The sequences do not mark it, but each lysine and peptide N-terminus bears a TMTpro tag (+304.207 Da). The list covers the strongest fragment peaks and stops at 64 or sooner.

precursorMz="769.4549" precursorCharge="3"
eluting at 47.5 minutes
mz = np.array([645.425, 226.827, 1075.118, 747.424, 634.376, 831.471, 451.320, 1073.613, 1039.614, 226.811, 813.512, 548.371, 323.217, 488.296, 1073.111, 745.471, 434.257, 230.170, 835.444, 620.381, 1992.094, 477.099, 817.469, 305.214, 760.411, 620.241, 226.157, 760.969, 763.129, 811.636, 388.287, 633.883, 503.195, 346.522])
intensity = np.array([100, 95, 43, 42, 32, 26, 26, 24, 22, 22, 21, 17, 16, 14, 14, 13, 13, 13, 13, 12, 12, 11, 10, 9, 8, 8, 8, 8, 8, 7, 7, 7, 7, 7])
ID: ESTVNKPEPAPPK
Est. probability: 99%
Close rivals: none
Molecular formula: C85[13C]21H175N19[15N]6O30
Calculated mass: 2305.3463 Da
Precursor mass error: -1.5 ppm
Explained intensity: 49%
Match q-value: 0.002
Protein match: TonB protein (tonB, Q6MPT2)
Protein positions: 105-117
Observed mass: 2305.343 Da
Order not shown by the fragments: S2-N5, P7-E8, P9-A10
Fragment matches: 305.214 [cleaved tag]; 323.217 [y3++]; 434.257 [b1]; 451.320 [y1]; 548.371 [y2]; 634.376 [b6++]; 645.425 [y3]; 747.424 [b8++]; 813.512 [y5]; 831.471 [b10++]; 835.444 [b5]; 1039.614 [y7]

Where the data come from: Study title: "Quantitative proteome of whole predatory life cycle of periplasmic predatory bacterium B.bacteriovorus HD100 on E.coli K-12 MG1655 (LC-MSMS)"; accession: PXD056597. The sample originates from Bdellovibrio bacteriovorus HD100. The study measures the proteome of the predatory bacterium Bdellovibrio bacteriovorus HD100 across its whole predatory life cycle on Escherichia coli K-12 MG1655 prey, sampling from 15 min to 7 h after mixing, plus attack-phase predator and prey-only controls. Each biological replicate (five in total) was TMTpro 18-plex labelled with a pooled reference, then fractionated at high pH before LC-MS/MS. Sample details: strain: HD100 and K-12 MG1655; material: cell pellet; genotype: wild type; medium: Ca/HEPES buffer. Protease used: trypsin. Tandem mass spectra were obtained on Orbitrap Fusion Lumos.